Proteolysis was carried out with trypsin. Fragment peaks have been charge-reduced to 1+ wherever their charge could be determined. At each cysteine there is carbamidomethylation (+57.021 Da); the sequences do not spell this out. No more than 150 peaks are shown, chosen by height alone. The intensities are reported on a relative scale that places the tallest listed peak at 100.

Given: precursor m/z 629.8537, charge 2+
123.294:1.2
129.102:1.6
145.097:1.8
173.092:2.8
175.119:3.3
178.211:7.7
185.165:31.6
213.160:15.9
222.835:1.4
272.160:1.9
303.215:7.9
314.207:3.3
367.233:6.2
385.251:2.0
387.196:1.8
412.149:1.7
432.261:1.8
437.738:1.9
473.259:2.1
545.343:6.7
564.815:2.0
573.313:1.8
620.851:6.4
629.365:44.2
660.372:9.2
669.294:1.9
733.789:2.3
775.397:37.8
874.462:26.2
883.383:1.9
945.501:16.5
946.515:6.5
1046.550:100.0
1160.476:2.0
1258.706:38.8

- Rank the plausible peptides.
  LVTASLQLEER, almost certain

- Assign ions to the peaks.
  175.12 y1 | 874.46 y7 | 437.74 y7^2+ | 945.50 y8 | 473.26 y8^2+ | 1046.55 y9 | 573.31 y10^2+ | 213.16 b2 | 314.21 b3 | 385.25 b4 | 367.23 b4-H2O | 185.17 a2 | 620.85 p-H2O^2+ | 1258.71 p | 145.10 int TA-CO | 173.09 int TA | 272.16 int VTA

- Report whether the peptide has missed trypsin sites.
  There are none.